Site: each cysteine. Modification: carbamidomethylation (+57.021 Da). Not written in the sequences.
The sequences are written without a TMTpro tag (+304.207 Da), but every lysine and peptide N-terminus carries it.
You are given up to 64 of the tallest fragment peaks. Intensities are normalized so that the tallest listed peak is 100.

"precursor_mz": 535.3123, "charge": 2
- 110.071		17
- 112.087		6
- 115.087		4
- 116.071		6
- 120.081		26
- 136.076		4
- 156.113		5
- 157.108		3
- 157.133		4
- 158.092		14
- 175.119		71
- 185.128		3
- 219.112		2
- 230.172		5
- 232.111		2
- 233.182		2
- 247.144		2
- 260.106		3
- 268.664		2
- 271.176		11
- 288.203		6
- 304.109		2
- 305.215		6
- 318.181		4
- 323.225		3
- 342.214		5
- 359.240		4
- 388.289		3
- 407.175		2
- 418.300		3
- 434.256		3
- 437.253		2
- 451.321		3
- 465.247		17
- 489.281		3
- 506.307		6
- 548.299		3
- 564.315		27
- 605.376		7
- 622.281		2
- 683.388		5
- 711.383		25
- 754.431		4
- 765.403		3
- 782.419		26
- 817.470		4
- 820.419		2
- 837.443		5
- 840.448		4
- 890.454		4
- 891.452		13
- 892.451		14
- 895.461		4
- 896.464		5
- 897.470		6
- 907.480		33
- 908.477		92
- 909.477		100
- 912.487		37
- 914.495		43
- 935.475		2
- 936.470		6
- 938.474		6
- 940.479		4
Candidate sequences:
#1 AGMFAIR 95%
Calculated mass: 1068.6075 Da; Intensity explained: 33%; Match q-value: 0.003; Specificity: one end was not made by the enzyme; Order taken from the database: A1-M3
What each peak is:
- 110.071		17 [unknown]
- 112.087		6 [Imm-R-NH3]
- 115.087		4 [unknown]
- 116.071		6 [unknown]
- 120.081		26 [Imm-F]
- 136.076		4 [unknown]
- 156.113		5 [unknown]
- 157.108		3 [y1-H2O]
- 157.133		4 [unknown]
- 158.092		14 [y1-NH3]
- 175.119		71 [y1]
- 185.128		3 [unknown]
- 219.112		2 [unknown]
- 230.172		5 [unknown]
- 232.111		2 [unknown]
- 233.182		2 [unknown]
- 247.144		2 [unknown]
- 260.106		3 [unknown]
- 268.664		2 [unknown]
- 271.176		11 [y2-NH3]
- 288.203		6 [y2]
- 304.109		2 [unknown]
- 305.215		6 [intact tag]
- 318.181		4 [unknown]
- 323.225		3 [unknown]
- 342.214		5 [y3-NH3]
- 359.240		4 [y3]
- 388.289		3 [unknown]
- 407.175		2 [internal-GMFA]
- 418.300		3 [unknown]
- 434.256		3 [unknown]
- 437.253		2 [unknown]
- 451.321		3 [unknown]
- 465.247		17 [unknown]
- 489.281		3 [y4-NH3]
- 506.307		6 [y4]
- 548.299		3 [unknown]
- 564.315		27 [b3]
- 605.376		7 [unknown]
- 622.281		2 [unknown]
- 683.388		5 [a4]
- 711.383		25 [b4]
- 754.431		4 [unknown]
- 765.403		3 [unknown]
- 782.419		26 [b5]
- 817.470		4 [unknown]
- 820.419		2 [unknown]
- 837.443		5 [unknown]
- 840.448		4 [unknown]
- 890.454		4 [unknown]
- 891.452		13 [unknown]
- 892.451		14 [unknown]
- 895.461		4 [unknown]
- 896.464		5 [unknown]
- 897.470		6 [unknown]
- 907.480		33 [unknown]
- 908.477		92 [unknown]
- 909.477		100 [unknown]
- 912.487		37 [unknown]
- 914.495		43 [unknown]
- 935.475		2 [unknown]
- 936.470		6 [unknown]
- 938.474		6 [unknown]
- 940.479		4 [unknown]

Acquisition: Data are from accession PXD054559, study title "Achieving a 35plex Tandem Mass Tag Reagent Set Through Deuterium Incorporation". The sample under study is from Homo sapiens. Sample conditions: material: cells. Proteins were digested with trypsin. The method of fragmentation was HCD.